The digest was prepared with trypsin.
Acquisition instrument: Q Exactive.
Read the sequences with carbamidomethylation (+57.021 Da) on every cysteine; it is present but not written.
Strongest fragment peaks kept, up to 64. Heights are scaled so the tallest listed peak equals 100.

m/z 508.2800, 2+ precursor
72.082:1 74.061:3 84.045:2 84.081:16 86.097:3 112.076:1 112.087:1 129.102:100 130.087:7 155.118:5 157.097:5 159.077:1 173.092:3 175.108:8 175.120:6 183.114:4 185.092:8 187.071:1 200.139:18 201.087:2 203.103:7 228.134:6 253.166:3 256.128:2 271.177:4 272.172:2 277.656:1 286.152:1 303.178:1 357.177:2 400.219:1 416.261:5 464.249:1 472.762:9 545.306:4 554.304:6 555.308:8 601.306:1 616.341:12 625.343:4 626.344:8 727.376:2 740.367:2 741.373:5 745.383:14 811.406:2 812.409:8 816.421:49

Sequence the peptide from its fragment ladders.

With m/z 508.2800 and charge 2+, the precursor has a neutral mass of 1014.545 Da.

y series, read from the C-terminus, beginning at water plus a proton (19.018):
y1 175.120: +156.102 = R
y2 303.178: +128.058 = Q
y3 416.261: +113.083 = L/I
y4 545.306: +129.045 = E
y5 616.341: +71.035 = A
y6 745.383: +129.042 = E
y7 816.421: +71.038 = A
Going from the last y ion to the whole peptide (MH+): 199.13 = a gap that fits A + K (order open)

Take a proton (1.007) as the start and read the b series from the N-terminus:
b2 200.139: +199.132 = a gap that fits A + K (order open)
b3 271.177: +71.038 = A
b4 400.219: +129.042 = E

These singly charged ions give only part of the sequence: [199.132 Da]AEAELQR. L = Leu or Ile.

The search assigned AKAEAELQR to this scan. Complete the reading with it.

The gap of 199.132 is AK, calculated 199.132.
Peptide mass: 1014.546 Da (calculated).

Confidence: near certain, 99%
Matched peaks: 175.120 y1 +R; 303.178 y2 +Q; 416.261 y3 +L; 545.306 y4 +E; 616.341 y5 +A; 745.383 y6 +E; 816.421 y7 +A; 472.762 y8++ +K; 200.139 b2 +AK; 271.177 b3 +A; 400.219 b4 +E; 286.152 y2-NH3; 727.376 y6-H2O; 464.249 y8-NH3++; 183.114 b2-NH3; 253.166 b3-H2O; 84.045 immonium E-H2O; 84.081 immonium K-NH3; 86.097 immonium L/I; 112.087 immonium R-NH3
Looks chimeric with: TTADAPANPR/2 at m/z 507.25, with 203.103 b2; 272.172 y2; 554.304 y5; 625.343 y6; 740.367 y7; 811.406 y8